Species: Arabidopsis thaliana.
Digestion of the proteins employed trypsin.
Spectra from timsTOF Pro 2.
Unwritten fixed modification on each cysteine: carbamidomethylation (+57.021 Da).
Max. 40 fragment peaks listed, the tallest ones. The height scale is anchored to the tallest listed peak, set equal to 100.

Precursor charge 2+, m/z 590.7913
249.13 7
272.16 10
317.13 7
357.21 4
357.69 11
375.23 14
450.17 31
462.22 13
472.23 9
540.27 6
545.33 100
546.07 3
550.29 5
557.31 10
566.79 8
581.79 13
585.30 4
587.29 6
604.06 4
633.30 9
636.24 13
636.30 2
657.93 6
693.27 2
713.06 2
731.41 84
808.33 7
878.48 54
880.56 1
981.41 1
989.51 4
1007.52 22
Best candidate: (+42.01)-MEFWGIEVK
Chance of being right: 0.99
Formula: C56H81N11O15S
Monoisotopic mass: 1179.5634 Da
Precursor error: +3.9 ppm
Neutral mass: 1179.568 Da
Peak assignments: y3-H2O at 357.21, y6-NH3(2+) at 357.69, b3 at 450.17, y5 at 545.33, parent-H2O(2+) at 581.79, b4 at 636.24, b5 at 693.27, y6 at 731.41, y7 at 878.48, y8-H2O at 989.51, y8 at 1007.52